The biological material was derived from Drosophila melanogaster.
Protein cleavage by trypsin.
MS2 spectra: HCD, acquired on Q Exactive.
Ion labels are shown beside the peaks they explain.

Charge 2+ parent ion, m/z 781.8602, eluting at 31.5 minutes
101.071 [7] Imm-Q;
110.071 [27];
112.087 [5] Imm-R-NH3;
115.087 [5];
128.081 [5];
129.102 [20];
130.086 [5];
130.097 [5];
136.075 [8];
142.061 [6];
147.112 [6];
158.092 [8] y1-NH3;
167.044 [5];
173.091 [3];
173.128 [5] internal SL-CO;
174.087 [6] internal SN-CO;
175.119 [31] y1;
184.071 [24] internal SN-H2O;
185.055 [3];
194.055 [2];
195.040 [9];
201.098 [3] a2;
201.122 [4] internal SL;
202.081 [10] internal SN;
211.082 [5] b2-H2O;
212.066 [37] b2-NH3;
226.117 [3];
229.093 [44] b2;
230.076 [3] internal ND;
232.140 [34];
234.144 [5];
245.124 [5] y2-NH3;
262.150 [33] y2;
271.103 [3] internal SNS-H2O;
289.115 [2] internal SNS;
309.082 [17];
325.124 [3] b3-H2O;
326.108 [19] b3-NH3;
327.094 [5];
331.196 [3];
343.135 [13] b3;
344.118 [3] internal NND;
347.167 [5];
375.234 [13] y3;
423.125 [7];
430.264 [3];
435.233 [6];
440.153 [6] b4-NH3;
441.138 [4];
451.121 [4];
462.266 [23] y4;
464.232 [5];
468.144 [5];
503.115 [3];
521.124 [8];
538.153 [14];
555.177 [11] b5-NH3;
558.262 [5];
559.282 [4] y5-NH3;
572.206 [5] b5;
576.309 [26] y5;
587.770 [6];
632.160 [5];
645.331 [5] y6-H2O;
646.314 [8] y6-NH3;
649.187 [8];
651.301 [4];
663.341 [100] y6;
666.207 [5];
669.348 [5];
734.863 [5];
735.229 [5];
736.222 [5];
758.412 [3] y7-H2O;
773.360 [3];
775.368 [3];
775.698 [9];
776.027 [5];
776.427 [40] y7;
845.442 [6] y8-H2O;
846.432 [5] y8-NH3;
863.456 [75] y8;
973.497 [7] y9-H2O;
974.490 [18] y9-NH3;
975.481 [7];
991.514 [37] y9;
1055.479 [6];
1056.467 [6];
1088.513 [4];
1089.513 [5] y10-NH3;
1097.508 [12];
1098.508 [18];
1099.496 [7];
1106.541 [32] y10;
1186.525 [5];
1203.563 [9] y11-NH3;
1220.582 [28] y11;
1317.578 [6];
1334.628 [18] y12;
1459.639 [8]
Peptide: NNNNDQSLSNSLSR (confidence 99%)
Molecular formula: C59H99N23O27; Matched intensity: 66%; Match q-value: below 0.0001; Protein match: BcDNA.LD23634 (BcDNA.LD23634, Q9V3Y5); Taxon: Drosophila melanogaster; Order not fixed by the main ion series: none